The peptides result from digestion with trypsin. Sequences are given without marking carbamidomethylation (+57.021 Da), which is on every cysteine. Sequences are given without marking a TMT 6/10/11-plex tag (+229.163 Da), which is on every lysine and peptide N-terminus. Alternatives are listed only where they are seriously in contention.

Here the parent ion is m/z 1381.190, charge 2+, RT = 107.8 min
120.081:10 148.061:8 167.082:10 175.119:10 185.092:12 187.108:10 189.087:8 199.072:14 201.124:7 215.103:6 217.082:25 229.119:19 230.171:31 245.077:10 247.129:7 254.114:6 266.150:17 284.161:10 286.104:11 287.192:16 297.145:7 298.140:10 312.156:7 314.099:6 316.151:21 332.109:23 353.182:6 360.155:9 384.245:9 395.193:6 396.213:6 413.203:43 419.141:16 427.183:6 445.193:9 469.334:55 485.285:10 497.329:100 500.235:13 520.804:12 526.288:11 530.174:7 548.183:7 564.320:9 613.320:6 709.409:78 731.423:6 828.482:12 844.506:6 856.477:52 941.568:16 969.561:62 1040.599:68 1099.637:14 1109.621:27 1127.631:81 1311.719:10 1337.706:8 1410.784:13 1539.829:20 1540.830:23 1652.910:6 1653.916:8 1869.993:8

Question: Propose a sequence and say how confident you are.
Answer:
* GPIPDFIASPSVEISEVESSEDVE, 99%

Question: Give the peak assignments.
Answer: F immonium 120.081, y1 148.061, int. SP-18 167.082, int. SP 185.092, int. SV 187.108, int. SE-28 189.087, int. SE-18 199.072, int. IS 201.124, int. DV 215.103, int. SE 217.082, y2-18 229.119, tag ion 230.171, int. ED 245.077, y2 247.129, int. PSV-18 266.150, int. PSV 284.161, b1 287.192, int. SVE-18 298.140, int. SED-18 314.099, int. SVE 316.151, int. SED 332.109, int. PDF 360.155, b2 384.245, int. PSVE 413.203, int. SSED 419.141, int. SEVE 445.193, a3 469.334, b3 497.329, int. PSVEI 526.288, int. PSVEIS 613.320, b5 709.409, a6 828.482, b6 856.477, a7 941.568, b7 969.561, b8 1040.599, a9 1099.637, b9-18 1109.621, b9 1127.631, b11 1311.719, b12 1410.784, b13 1539.829, b13 isotope 1540.830, b14 1652.910, b14 isotope 1653.916

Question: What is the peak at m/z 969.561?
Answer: The annotation at m/z 969.561 is b7, which stands for the first 7 residues (GPIPDFI), charge 1+.

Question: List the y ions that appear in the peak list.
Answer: y1 and y2.